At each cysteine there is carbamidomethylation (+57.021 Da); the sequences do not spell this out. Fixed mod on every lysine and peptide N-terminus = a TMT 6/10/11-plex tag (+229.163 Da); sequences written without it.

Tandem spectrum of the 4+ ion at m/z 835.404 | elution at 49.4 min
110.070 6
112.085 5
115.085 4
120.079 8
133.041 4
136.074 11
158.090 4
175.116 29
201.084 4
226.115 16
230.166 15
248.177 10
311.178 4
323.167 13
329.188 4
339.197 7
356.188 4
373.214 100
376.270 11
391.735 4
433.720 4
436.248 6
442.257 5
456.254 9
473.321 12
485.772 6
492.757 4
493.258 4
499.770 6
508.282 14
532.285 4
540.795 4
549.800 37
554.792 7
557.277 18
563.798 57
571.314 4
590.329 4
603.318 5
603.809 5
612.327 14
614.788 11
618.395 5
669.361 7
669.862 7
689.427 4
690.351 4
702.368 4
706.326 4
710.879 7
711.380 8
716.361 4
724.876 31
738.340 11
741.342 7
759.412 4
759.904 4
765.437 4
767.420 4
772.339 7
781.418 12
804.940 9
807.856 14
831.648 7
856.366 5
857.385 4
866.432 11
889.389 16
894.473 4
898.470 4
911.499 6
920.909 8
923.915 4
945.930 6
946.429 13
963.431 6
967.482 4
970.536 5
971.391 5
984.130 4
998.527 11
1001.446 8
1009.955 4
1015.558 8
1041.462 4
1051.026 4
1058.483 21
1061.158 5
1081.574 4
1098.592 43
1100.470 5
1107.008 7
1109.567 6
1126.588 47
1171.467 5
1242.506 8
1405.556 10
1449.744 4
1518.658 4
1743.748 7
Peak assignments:
* 373.214 = y3
* 563.798 = b8^2
* 1126.588 = b8
* 1098.592 = a8
* 724.876 = b11^2
* 175.116 = y1
* 1058.483 = y19^2
* 557.277 = y10^2
* 226.115 = internal QP
* 889.389 = y16^2
* 230.166 = whole tag
* 807.856 = y15^2
* 612.327 = b9^2
* 323.167 = internal QPP
* 946.429 = y17^2 13C
* 781.418 = b12^2
* 136.074 = imm. Y
* 614.788 = y11^2
* 998.527 = b7
* 866.432 = y8-NH3
* 738.340 = y20^3
* 456.254 = b6^2
* 1001.446 = y18-NH3^2
* 1107.008 = y20^2
* 554.792 = b8-H2O^2
* 772.339 = y14^2
* 339.197 = internal PQL
* 1109.567 = b8-NH3
* 911.499 = b6
* 499.770 = b7^2
* 436.248 = internal PPQL
* 945.930 = y17^2
* 603.809 = b9-NH3^2
* 112.085 = imm. R-NH3
* 603.318 = b9-H2O^2
* 970.536 = a7
* 716.361 = b11-NH3^2
* 765.437 = b5-NH3
* 493.258 = y9^2 13C
* 391.735 = b5^2
* 894.473 = b6-NH3
* 492.757 = y9^2
* 967.482 = y9-NH3
* 1009.955 = y18^2
* 356.188 = y3-NH3
* 433.720 = y8-NH3^2
* 201.084 = internal AE
* 311.178 = internal RGP
* 898.470 = b14^2
* 158.090 = y1-NH3
Top hit: IRGPEESQPPQLYAAEDDETPAARDPTR
Chance of being right: 0.99
PTMs: only the fixed ones; Formula: C139[13C]4H225N40[15N]O51; Intensity explained: 67%; Backbone bonds with an ion: 15 of 27; Protein's organism: Mus musculus; Stretches of unproven order: I1-E5, A15-D17, T20-D25, P26-T27

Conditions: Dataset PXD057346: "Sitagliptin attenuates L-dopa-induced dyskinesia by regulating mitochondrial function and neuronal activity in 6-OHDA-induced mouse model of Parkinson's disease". Species sampled: Mus musculus. The sample: run type: fraction series; material: striatum; mixed conditions: vehicle + L-dopa and sitagliptin + L-dopa; fraction: fraction 01. The peptides result from digestion with trypsin. The instrument in this experiment was Orbitrap Exploris 240; ions were fragmented by HCD.